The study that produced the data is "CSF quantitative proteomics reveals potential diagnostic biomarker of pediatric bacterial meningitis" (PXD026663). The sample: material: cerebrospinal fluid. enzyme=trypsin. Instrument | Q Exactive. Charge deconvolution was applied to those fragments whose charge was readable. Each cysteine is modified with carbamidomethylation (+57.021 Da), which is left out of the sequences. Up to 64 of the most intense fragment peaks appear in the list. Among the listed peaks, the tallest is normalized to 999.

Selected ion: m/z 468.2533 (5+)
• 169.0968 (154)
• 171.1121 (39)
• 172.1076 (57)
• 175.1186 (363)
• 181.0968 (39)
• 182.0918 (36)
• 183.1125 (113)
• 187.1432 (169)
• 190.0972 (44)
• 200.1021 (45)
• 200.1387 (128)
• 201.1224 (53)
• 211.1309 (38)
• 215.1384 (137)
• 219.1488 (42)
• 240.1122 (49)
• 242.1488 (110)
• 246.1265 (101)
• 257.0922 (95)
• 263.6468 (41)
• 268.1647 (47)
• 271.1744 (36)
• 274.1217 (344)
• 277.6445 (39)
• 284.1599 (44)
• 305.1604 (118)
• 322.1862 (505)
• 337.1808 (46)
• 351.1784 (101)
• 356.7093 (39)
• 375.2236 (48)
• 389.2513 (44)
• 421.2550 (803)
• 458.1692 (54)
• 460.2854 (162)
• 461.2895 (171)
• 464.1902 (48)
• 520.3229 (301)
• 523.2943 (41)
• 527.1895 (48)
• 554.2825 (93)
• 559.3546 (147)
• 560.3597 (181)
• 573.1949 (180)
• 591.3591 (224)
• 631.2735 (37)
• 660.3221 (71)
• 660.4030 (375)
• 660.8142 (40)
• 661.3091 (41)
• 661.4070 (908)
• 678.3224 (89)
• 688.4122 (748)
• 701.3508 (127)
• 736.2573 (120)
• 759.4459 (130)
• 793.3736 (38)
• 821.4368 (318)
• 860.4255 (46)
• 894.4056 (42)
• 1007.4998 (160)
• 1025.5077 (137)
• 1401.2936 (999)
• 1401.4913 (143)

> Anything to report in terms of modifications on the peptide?
No, there is none to report.

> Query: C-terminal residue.
Residue: arginine (R).

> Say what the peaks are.
y3 = 421.2550, y6 = 688.4122, y2 = 322.1862, y1 = 175.1186, y4 = 520.3229, y5 = 591.3591, a2 = 187.1432, b8-H2O = 1007.4998, b8 = 1025.5077, b2 = 215.1384, y7 = 759.4459, y2-NH3 = 305.1604, b5 = 678.3224, internal-YYH = 464.1902, internal-PAV = 268.1647, b7-H2O = 860.4255, b11-NH3^2 = 660.8142, y3^2 = 211.1309

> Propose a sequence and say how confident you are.
1. ITYYHLSFPTNIQAPAVVFR, 0.99

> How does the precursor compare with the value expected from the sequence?
Compared with the calculated m/z (468.2536), the error amounts to -0.7 ppm.